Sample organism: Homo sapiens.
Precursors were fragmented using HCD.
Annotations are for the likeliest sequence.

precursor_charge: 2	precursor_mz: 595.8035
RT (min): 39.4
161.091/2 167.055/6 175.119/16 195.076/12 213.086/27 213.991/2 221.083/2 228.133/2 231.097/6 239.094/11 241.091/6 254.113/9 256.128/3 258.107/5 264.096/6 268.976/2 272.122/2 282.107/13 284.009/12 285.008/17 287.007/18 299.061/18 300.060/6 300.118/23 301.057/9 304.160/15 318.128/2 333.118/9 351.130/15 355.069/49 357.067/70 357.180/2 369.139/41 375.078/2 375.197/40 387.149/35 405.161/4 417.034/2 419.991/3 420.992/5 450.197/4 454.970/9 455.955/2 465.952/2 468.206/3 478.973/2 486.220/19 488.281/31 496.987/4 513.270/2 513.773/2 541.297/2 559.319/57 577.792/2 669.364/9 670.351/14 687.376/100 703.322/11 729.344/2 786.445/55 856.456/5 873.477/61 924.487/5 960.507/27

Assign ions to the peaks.
175.119 y1 +R, 304.160 y2 +E, 375.197 y3 +A, 488.281 y4 +L, 559.319 y5 +A, 687.376 y6 +Q, 786.445 y7 +V, 873.477 y8 +S, 960.507 y9 +S, 231.097 b2 +[+42.0106]-ST, 318.128 b3 +S, 405.161 b4 +S, 703.322 b7 +VQA, 669.364 y6-H2O, 670.351 y6-NH3, 856.456 y8-NH3, 213.086 b2-H2O, 300.118 b3-H2O, 387.149 b4-H2O, 486.220 b5-H2O, 228.133 internal-VQ

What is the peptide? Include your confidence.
{"[+42.0106]-STSSVQALAER": 0.99}

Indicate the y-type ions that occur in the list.
y1, y2, y3, y4, y5, y6, y7, y8 and y9.

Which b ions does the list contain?
b2, b3, b4 and b7.

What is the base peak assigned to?
m/z 687.376 corresponds to y6, i.e. the last 6 residues (QALAER), charge 1+.

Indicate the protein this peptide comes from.
Syntaxin-6 (STX6, O43752), residues 107 to 117.